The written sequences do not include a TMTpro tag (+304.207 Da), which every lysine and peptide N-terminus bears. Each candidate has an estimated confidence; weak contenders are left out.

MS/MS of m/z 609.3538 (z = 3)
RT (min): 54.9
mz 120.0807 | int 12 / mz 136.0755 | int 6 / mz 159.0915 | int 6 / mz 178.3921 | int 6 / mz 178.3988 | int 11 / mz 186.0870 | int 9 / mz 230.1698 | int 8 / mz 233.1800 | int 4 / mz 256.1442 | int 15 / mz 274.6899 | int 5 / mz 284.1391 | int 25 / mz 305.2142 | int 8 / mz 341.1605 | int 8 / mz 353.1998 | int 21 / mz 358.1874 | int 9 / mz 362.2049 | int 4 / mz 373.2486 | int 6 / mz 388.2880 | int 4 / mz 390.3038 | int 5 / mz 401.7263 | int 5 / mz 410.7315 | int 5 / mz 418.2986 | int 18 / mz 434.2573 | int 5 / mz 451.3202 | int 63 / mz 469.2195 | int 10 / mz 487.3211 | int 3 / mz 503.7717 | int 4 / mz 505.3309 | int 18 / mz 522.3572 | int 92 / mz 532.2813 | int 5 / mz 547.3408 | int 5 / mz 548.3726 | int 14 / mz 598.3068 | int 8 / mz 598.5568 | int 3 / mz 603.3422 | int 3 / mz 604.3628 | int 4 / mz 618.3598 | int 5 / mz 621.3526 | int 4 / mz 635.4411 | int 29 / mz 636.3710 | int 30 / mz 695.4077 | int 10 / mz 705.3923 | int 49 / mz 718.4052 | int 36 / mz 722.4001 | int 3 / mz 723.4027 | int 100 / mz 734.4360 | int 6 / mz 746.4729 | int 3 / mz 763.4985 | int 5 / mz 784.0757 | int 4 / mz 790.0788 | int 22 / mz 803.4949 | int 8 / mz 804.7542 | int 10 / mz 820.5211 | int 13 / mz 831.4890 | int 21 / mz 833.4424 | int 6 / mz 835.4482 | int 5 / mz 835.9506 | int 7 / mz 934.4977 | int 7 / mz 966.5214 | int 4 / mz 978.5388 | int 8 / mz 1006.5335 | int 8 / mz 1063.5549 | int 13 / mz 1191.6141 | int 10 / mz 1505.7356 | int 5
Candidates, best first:
1) LSMSPWGQLAK (near certain, 99%)
PTMs: only the fixed ones
Formula: C71[13C]14H138N16[15N]4O21S
Precursor error: -1.2 ppm
Matched intensity: 66%
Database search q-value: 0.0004
Source protein: Large ribosomal subunit protein uL2m (RML2, P32611)
Taxon: Saccharomyces cerevisiae
Residues whose order the peaks leave open: P5-W6
Interpreted peaks:
159.0915	W immonium
186.0870	int. GQ
256.1442	int. PW-CO
284.1391	int. PW
305.2142	tag ion
341.1605	int. PWG
390.3038	a1
418.2986	b1
451.3202	y1
469.2195	int. PWGQ
487.3211	b2-H2O
505.3309	b2
522.3572	y2
618.3598	b3-H2O
635.4411	y3
636.3710	b3
695.4077	a4
705.3923	b4-H2O
723.4027	b4
746.4729	y4-NH3
763.4985	y4
803.4949	y5-NH3
820.5211	y5
978.5388	a6
1006.5335	b6
1063.5549	b7
1191.6141	b8

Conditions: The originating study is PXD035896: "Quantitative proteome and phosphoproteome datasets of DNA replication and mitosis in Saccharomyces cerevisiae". Biological source: Saccharomyces cerevisiae. Sample details: strain: W303; material: cells; genotype: wild type; medium: YEPD (yeast extract, peptone, glucose); method: TMT isobaric labelling. The proteins had been digested by trypsin. The data were collected using HCD fragmentation.